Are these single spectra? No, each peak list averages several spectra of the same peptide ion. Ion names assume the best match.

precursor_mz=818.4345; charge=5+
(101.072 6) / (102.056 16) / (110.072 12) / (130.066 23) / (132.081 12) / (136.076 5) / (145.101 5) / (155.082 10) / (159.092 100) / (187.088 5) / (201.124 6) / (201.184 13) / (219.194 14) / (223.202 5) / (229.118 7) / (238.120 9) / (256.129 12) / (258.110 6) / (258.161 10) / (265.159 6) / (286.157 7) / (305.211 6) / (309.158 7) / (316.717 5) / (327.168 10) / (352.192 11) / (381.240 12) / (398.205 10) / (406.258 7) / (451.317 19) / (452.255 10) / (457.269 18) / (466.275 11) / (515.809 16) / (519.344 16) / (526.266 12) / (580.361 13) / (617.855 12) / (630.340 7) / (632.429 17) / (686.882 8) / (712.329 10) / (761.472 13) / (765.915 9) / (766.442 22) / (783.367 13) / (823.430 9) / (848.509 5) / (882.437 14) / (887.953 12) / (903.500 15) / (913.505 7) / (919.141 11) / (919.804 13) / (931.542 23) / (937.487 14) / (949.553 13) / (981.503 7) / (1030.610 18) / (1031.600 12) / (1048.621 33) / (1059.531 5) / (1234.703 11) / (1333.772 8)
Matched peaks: immonium Q 101.072 | immonium E 102.056 | immonium H 110.072 | internal-PG 155.082 | immonium W 159.092 | internal-TV 201.124 | internal-VE 229.118 | internal-PGT-H2O 238.120 | internal-PGT 256.129 | internal-GEA 258.110 | internal-VW-CO 258.161 | internal-VW 286.157 | intact tag 305.211 | internal-PGTA 327.168 | internal-PGTAA 398.205 | b1 406.258 | y1 451.317 | y4²⁺ 452.255 | b2 519.344 | internal-PGTAAQ 526.266 | y2 580.361 | y7²⁺ 630.340 | b3 632.429 | y8²⁺ 686.882 | b4 761.472 | y10²⁺ 765.915 | y3 766.442 | y11²⁺ 823.430 | b5 848.509 | y12²⁺ 887.953 | y4 903.500 | y23³⁺ 919.141 | b6-H2O 931.542 | y13²⁺ 937.487 | b6 949.553 | b7-H2O 1030.610 | b7-H2O 13C 1031.600 | b7 1048.621 | b8 1234.703 | b9 1333.772
Peptide call: (itraq8)-TLLESTVWVPGTAAQGEAVVEDSALDLQHWEK(itraq8)
ID confidence: high, 99%
PTMs: an iTRAQ 8-plex tag on the N-terminus and an iTRAQ 8-plex tag on K32; Chemical formula: C169[13C]14H287N45[15N]2O58; Backbone bonds with an ion: 19 of 31; From protein: Protein SseB (sseB, P0AFZ1)

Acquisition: Taxon: Escherichia coli. Frag. method: HCD.